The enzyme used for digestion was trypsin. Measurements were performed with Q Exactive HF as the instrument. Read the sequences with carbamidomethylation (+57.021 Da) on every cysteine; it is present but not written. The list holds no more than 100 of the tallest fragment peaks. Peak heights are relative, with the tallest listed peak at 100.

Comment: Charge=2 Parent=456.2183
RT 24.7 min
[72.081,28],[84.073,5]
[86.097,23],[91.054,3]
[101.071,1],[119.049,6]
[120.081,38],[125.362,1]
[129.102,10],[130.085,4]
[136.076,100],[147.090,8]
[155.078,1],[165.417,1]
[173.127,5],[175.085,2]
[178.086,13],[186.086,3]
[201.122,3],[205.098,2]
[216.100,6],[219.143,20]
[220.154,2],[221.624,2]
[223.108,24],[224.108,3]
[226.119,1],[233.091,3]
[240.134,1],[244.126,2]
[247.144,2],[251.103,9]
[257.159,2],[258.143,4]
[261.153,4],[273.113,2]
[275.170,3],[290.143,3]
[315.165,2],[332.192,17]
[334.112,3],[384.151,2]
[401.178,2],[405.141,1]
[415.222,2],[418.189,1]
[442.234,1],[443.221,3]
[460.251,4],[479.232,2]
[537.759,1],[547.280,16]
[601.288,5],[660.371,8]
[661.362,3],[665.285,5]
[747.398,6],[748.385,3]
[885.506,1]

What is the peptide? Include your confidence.
1) VFGEM(ox)ANK 0.99

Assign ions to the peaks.
y2: 261.153
y3: 332.192
y4: 479.232
y6: 665.285
b2: 247.144
y1-H2O: 129.102
y1-NH3: 130.085
y2-NH3: 244.126
y3-NH3: 315.165
y6-CH4SO: 601.288
internal GEM(ox)A: 405.141
imm(V): 72.081
imm(F): 120.081